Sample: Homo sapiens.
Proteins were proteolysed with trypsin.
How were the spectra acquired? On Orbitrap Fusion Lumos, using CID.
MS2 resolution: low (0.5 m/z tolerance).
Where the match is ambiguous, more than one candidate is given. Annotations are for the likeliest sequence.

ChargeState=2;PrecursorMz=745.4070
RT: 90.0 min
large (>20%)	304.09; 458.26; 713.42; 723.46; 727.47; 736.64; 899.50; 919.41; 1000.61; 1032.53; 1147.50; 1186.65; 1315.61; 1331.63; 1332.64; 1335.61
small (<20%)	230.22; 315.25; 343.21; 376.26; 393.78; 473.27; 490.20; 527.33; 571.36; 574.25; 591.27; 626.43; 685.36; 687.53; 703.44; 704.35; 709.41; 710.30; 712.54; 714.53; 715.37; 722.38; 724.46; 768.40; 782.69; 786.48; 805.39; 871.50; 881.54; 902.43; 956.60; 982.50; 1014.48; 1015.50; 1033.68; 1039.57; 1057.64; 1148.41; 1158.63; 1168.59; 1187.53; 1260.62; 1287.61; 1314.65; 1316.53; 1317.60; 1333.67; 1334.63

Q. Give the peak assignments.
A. 304.09 (y2+), 490.20 (y4+), 591.27 (y5+), 704.35 (y6+), 805.39 (y7+), 919.41 (y8+), 1032.53 (y9+), 1147.50 (y10+), 343.21 (b1+), 458.26 (b2+), 571.36 (b3+), 685.36 (b4+), 786.48 (b5+), 899.50 (b6+), 1000.61 (b7+), 1057.64 (b8+), 1186.65 (b9+), 1315.61 (b10+), 473.27 (y4-NH3+), 902.43 (y8-NH3+), 1014.48 (y9-H2O+), 1015.50 (y9-NH3+), 768.40 (b5-H2O+), 881.54 (b6-H2O+), 982.50 (b7-H2O+), 1039.57 (b8-H2O+), 1168.59 (b9-H2O+), 315.25 (a1+), 871.50 (a6+), 1158.63 (a9+), 1287.61 (a10+), 736.64 (precursor-H2O++), 1033.68 (y9+ isotope), 1148.41 (y10+ isotope), 1187.53 (b9+ isotope), 1316.53 (b10+ isotope)

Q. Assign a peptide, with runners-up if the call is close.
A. [+229.1629]-LDINTLTGEER (prob. 0.99)

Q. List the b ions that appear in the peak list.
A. b1, b2, b3, b4, b5, b6, b7, b8, b9 and b10.

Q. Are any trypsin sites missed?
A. The peptide contains none.

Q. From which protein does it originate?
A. Chromodomain-helicase-DNA-binding protein 7 (CHD7, Q9P2D1), residues 2636 to 2646.